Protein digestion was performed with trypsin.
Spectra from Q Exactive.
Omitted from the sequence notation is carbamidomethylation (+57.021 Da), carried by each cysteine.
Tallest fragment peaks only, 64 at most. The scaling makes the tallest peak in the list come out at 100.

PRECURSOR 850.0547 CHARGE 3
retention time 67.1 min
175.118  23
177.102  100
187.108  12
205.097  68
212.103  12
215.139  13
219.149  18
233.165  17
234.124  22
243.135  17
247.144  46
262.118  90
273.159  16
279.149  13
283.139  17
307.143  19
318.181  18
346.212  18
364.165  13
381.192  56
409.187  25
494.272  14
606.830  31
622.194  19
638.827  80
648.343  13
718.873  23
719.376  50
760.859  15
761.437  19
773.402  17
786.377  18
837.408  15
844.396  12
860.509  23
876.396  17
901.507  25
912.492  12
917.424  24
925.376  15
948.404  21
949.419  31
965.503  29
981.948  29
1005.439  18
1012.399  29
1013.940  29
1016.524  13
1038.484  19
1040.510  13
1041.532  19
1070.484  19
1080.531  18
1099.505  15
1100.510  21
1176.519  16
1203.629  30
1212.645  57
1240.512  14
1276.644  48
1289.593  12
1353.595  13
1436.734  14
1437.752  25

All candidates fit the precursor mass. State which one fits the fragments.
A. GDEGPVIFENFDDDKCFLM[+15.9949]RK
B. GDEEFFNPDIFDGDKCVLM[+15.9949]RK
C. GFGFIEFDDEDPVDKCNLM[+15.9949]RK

Candidate C.

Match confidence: 0.99
Ions assigned: 177.102 -> a2; 205.097 -> b2; 234.124 -> a3; 262.118 -> b3; 318.181 -> int(GFI); 381.192 -> a4; 409.187 -> b4; 606.830 -> y10-CH4SO++; 638.827 -> y10++; 760.859 -> y12++; 773.402 -> y6-CH4SO; 837.408 -> y6; 901.507 -> y7-CH4SO; 917.424 -> y15-CH4SO++; 949.419 -> y15++; 965.503 -> y7; 981.948 -> y16-CH4SO++; 1005.439 -> y16-NH3++; 1013.940 -> y16++; 1016.524 -> y8-CH4SO; 1038.484 -> y17-CH4SO++; 1070.484 -> y17++; 1080.531 -> y8; 1212.645 -> y10-CH4SO; 1276.644 -> y10